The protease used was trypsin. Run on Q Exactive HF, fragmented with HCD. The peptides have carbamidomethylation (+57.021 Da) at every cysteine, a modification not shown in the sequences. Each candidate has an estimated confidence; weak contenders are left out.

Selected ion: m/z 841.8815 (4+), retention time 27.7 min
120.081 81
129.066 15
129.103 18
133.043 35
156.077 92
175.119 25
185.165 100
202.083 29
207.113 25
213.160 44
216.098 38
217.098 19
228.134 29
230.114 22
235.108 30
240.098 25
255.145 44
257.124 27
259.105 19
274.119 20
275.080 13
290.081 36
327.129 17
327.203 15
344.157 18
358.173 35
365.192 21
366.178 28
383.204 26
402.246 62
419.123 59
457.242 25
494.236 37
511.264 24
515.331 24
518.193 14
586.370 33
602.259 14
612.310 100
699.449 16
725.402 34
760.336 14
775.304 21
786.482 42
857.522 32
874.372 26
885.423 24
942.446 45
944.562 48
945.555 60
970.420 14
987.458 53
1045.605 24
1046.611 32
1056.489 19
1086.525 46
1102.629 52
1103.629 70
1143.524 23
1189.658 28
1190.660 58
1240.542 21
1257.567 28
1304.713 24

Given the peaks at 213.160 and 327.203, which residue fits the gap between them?
The interval measures 114.043 and matches asparagine (N), residue mass 114.043.

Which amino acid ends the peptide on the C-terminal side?
The residue is histidine (H).

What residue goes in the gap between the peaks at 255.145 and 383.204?
The peaks are 128.059 apart, matching glutamine (Q) with residue mass 128.059.

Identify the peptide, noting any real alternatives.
{"VLNCDKQEVCEEFSQQLNSNGCITQQVH": 0.99}

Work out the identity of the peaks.
imm(F) 120.081, imm(C(cam)) 133.043, y1 156.077, a2 185.165, internal-NS 202.083, internal-FS-CO 207.113, b2 213.160, internal-SQ 216.098, internal-FS-H2O 217.098, internal-LN 228.134, internal-TQ 230.114, internal-FS 235.108, y2 255.145, internal-QQ 257.124, internal-SNG 259.105, internal-NC 275.080, internal-CE 290.081, b3 327.203, internal-SQQ 344.157, internal-TQQ 358.173, y3-H2O 365.192, y3-NH3 366.178, y3 383.204, internal-CEE 419.123, internal-SQQL 457.242, b8(2+) 494.236, y4 511.264, internal-EVCE 518.193, b5 602.259, y5 612.310, y25(4+) 760.336, y7 885.423, y8 942.446, b8 987.458, y9 1056.489, b9 1086.525, y10 1143.524, b21(2+) 1240.542, y11 1257.567